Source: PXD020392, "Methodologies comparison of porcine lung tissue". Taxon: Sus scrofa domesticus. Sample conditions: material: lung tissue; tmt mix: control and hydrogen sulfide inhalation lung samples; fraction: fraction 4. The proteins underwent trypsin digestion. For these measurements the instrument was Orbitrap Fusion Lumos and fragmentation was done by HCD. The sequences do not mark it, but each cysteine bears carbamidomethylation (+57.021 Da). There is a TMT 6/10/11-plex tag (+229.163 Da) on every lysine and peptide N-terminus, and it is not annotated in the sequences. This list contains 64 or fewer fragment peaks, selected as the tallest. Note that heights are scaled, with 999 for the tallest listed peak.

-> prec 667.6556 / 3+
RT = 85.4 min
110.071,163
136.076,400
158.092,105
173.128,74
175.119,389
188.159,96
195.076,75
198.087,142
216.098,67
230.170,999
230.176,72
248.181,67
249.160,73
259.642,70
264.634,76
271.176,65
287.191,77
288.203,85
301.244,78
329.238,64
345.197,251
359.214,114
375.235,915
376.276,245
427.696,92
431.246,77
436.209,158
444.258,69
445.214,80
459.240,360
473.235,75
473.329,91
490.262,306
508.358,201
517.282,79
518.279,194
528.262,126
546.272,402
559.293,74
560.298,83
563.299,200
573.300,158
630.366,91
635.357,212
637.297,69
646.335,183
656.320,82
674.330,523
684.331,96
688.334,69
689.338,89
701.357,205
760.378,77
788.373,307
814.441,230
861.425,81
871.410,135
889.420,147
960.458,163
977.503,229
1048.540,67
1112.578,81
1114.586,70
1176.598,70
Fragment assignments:
  175.12 y1
  288.20 y2
  375.24 y3
  490.26 y4
  637.30 y5
  345.20 b1
  459.24 b2
  546.27 b3
  674.33 b4
  788.37 b5
  889.42 b6
  960.46 b7
  158.09 y1-NH3
  271.18 y2-NH3
  473.24 y4-NH3
  573.30 y5-CH4SO
  701.36 y6-CH4SO
  814.44 y7-CH4SO
  977.50 y8-CH4SO
  1048.54 y9-CH4SO
  528.26 b3-H2O
  656.32 b4-H2O
  871.41 b6-H2O
  431.25 a2
  518.28 a3
  646.34 a4
  760.38 a5
  861.43 a6
  198.09 int SQ-H2O
  216.10 int SQ
  136.08 Y immonium
  230.17 whole tag
ID: DNSQNTAYLQM[Oxidation]N[Deamidated]SLR - secure
Modified residues: oxidation on M11 and deamidation on N12
Elemental formula: C79[13C]4H134N23[15N]O31S
Calculated mass: 1999.9472 Da
Precursor error: -1.1 ppm
Share of listed intensity explained: 70%
Stretches of unproven order: Y8-Q10